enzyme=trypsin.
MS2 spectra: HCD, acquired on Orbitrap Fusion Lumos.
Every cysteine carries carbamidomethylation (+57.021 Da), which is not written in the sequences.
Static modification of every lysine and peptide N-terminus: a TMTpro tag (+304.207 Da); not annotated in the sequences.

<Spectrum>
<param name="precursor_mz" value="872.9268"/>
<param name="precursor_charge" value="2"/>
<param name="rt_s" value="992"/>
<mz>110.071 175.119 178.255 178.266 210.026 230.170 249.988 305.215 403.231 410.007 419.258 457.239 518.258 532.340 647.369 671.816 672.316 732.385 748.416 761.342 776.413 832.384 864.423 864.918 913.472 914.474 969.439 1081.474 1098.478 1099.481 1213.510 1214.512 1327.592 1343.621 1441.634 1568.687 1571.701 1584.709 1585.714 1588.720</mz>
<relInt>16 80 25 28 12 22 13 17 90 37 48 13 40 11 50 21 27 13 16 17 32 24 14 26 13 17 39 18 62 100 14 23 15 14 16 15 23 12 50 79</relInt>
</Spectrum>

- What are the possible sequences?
  1. NIDEHANEDVER (prob. 0.99)

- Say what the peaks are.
  m/z 175.119: y1
m/z 403.231: y3
m/z 518.258: y4
m/z 761.342: y6
m/z 832.384: y7
m/z 969.439: y8
m/z 1098.478: y9
m/z 1213.510: y10
m/z 419.258: b1
m/z 532.340: b2
m/z 647.369: b3
m/z 776.413: b4
m/z 913.472: b5
m/z 671.816: b9(2+)
m/z 748.416: a4
m/z 110.071: immonium H
m/z 305.215: cleaved tag
m/z 672.316: b9(2+) iso1

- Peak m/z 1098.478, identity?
  At m/z 1098.478: y9, corresponding to the last 9 residues (EHANEDVER), charge 1+.

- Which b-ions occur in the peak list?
  b1, b2, b3, b4, b5 and b9.